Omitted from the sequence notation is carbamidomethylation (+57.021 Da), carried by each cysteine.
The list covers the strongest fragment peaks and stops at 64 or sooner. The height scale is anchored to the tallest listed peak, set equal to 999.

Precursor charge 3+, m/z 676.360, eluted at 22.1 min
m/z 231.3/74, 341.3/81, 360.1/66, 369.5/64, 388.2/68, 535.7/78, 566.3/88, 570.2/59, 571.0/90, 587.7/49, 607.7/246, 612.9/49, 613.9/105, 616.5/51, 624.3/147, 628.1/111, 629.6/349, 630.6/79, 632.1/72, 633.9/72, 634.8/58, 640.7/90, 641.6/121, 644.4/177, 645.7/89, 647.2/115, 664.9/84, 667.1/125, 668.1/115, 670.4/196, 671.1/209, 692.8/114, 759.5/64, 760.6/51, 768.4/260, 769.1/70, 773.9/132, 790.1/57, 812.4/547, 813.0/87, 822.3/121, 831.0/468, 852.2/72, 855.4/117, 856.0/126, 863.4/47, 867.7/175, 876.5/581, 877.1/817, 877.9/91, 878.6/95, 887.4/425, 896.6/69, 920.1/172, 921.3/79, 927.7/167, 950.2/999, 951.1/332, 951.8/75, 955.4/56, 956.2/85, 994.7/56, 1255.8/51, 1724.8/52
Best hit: KFESGSLRPEHDSVVALR (prob. 90%)
Modifications: none
Chemical formula: C88H143N27O28
Calculated monoisotopic mass: 2026.0596 Da
Measured neutral mass: 2026.058 Da
Stretches of unproven order: G5-E10, S13-R18
Interpreted peaks: y17++ 950.2, y16++ 876.5, y15++ 812.4, b8-H2O 887.4, y14++ 768.4, p-H2O+++ 670.4, y6 644.4, y16-H2O++ 867.7, b10++ 566.3, y3-H2O 341.3, y17+++ 633.9, y8 896.6, b3-NH3 388.2, y7 759.5

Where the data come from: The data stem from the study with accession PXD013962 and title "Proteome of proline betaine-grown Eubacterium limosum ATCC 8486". Sampled organism(s): Eubacterium limosum. Recorded for this sample: strain: ATCC 8486; material: cells; medium: defined medium with 50 mM proline betaine; treatment: growth substrate proline betaine. Enzymatic digestion was performed using trypsin. Instrument for these spectra: Orbitrap Fusion. MS2 resolution: low (0.5 m/z tolerance).